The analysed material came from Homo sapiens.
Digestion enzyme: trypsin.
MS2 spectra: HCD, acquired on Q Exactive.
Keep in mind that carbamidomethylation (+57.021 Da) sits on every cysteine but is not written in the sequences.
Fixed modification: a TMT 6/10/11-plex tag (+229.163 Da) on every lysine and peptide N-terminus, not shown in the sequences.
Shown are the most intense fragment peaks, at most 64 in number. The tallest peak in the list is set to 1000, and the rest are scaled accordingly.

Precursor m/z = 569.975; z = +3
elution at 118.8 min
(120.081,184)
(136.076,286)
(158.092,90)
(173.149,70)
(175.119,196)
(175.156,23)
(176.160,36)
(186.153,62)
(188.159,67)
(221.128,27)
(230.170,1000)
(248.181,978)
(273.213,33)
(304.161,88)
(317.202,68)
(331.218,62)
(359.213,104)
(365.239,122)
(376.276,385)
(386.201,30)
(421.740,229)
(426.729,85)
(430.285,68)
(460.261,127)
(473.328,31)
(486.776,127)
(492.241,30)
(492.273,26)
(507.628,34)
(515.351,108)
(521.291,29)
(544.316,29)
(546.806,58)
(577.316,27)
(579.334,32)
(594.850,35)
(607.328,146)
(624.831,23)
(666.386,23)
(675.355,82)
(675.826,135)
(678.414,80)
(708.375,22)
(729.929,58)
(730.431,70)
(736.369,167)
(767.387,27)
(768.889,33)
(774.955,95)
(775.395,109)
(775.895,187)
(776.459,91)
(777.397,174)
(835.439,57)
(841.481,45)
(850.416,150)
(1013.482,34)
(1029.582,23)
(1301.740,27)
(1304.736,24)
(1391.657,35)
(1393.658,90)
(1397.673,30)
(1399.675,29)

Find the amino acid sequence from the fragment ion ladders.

Precursor neutral mass is 1706.903 Da (m/z 569.975, charge state 3+).

b ladder, starting at 1.007 for a proton, read from the N-terminus:
b1 359.213: +358.206 = E with the terminal +229.16
b2 460.261: +101.048 = T
b3 607.328: +147.067 = F
b4 736.369: +129.041 = E
b5 850.416: +114.047 = N
b6 1013.482: +163.066 = Y
Spacing between the final b ion and MH+ minus water: 676.42 = an unresolved gap

Result: ETFENY[gap 676.42], incomplete where a mass is shown.

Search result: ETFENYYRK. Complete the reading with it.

676.42 Da is YRK(+229.16), whose residues add up to 676.422.
Calculated mass 1706.903 Da; observed 1706.903 Da.

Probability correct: 99%
Ion assignments:
intact tag: 230.170
y1: 376.276
imm Y: 136.076
imm F: 120.081
b4: 736.369
b5: 850.416
b3: 607.328
y5^2: 486.776
b2: 460.261
y2-NH3: 515.351
b1: 359.213
y8^2: 675.355
y3-NH3: 678.414
a1: 331.218
y4-NH3: 841.481
b6: 1013.482
a3: 579.334
y7^2: 624.831
a4: 708.375